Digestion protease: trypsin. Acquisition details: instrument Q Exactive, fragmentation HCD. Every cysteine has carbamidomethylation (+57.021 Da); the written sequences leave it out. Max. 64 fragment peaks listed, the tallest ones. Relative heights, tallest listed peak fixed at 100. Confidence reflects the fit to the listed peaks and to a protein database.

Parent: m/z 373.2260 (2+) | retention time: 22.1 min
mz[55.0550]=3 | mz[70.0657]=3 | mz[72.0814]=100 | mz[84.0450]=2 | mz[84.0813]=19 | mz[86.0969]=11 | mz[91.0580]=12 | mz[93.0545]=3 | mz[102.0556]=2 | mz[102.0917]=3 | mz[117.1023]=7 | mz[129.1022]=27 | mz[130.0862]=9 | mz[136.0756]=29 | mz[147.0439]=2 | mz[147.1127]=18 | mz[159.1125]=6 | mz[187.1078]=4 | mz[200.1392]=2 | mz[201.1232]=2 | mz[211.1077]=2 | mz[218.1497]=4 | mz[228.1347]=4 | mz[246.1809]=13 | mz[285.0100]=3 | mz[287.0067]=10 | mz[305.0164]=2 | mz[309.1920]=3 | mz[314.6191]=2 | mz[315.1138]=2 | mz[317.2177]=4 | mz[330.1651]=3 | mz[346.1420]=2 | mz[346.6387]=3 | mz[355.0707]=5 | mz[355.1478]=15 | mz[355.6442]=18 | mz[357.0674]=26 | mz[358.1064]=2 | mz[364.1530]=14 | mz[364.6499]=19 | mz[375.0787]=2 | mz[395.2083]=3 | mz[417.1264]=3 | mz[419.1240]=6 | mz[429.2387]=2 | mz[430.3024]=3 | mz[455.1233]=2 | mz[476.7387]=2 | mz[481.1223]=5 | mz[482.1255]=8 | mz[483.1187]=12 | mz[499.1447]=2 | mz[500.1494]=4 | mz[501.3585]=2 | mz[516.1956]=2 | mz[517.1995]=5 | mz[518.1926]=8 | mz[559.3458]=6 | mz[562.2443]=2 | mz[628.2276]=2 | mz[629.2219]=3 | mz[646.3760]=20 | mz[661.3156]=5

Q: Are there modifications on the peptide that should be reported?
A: No, there is none to report.

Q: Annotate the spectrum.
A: {"y1": 147.11, "y2": 218.15, "y3": 317.22, "y4": 430.30, "y5": 559.35, "y6": 646.38, "b2": 187.11, "b4": 429.24, "y1-H2O": 129.10, "y1-NH3": 130.09, "y2-H2O": 200.14, "y2-NH3": 201.12, "a2": 159.11, "internal-SEI": 330.17, "imm V": 72.08, "imm E-H2O": 84.05, "imm K-NH3": 84.08, "imm L/I": 86.10, "imm E": 102.06}

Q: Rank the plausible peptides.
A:
1. VSEIVAK 99%